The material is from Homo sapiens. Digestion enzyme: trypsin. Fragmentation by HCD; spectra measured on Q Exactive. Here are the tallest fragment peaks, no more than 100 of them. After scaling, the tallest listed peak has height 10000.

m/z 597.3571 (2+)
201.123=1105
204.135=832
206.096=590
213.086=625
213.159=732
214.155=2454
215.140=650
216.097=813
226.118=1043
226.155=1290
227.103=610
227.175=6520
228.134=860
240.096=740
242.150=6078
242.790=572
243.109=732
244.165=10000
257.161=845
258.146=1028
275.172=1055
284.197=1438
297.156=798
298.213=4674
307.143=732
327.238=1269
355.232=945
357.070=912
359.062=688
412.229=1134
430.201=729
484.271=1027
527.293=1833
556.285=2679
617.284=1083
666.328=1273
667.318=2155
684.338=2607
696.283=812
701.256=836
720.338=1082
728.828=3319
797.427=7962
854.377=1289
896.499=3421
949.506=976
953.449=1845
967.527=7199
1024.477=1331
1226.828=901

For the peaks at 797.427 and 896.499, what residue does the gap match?
Subtraction gives 99.072, which matches the residue mass of valine (V) (99.068).

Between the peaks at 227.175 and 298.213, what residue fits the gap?
Gap 71.038: alanine (A), residue mass 71.037.

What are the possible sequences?
ILAVIQGSHQK
Match confidence: very strong

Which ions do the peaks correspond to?
ion	m/z
y2	275.172
y3	412.229
y5	556.285
y6	684.338
y7	797.427
y8	896.499
y9	967.527
y9^2+	484.271
b2	227.175
b3	298.213
y2-H2O	257.161
y2-NH3	258.146
y6-H2O	666.328
y6-NH3	667.318
internal VI	213.159
internal IQ-CO	214.155
internal IQ	242.150
internal LAV	284.197

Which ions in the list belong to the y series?
y2, y3, y5, y6, y7, y8 and y9.

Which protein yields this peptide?
Pseudouridylate synthase TRUB2, mitochondrial (TRUB2, O95900), residues 164 to 174.

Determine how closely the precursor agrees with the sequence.
m/z calculated: 597.3537. Resulting error: +5.7 ppm.